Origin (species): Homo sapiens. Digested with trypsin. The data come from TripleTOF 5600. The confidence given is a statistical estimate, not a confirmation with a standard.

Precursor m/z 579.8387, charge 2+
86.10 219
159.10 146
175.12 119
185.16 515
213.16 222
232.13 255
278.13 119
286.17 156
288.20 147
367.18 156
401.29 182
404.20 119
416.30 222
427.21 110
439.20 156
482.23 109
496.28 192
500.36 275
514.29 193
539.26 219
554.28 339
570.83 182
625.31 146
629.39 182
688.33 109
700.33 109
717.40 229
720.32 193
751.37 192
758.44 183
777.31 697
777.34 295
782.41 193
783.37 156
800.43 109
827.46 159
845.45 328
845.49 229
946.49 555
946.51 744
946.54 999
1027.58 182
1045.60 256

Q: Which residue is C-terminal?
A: R (arginine).

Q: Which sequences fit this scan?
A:
1. IVTSEEVIIR (confidence 0.99)

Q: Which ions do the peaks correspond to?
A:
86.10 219 imm L/I
159.10 146 ?
175.12 119 ?
185.16 515 a(2)
213.16 222 b(2)
232.13 255 ?
278.13 119 ?
286.17 156 ?
288.20 147 y(2)
367.18 156 ?
401.29 182 y(3)
404.20 119 ?
416.30 222 ?
427.21 110 ?
439.20 156 ?
482.23 109 ?
496.28 192 ?
500.36 275 y(4)
514.29 193 y(9)-H2O++
539.26 219 ?
554.28 339 ?
570.83 182 p-H2O++
625.31 146 ?
629.39 182 y(5)
688.33 109 ?
700.33 109 ?
717.40 229 ?
720.32 193 ?
751.37 192 ?
758.44 183 y(6)
777.31 697 ?
777.34 295 ?
782.41 193 ?
783.37 156 ?
800.43 109 ?
827.46 159 y(7)-H2O
845.45 328 ?
845.49 229 ?
946.49 555 ?
946.51 744 y(8)
946.54 999 ?
1027.58 182 y(9)-H2O
1045.60 256 y(9)

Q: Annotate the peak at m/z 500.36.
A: m/z: 500.36 | Ion: y(4) | Description: the last 4 residues (VIIR), charge 1+

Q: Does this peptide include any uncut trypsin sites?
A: None present.

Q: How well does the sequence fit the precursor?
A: The expected m/z is 579.8401, making the error -2.4 ppm.

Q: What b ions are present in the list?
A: b2.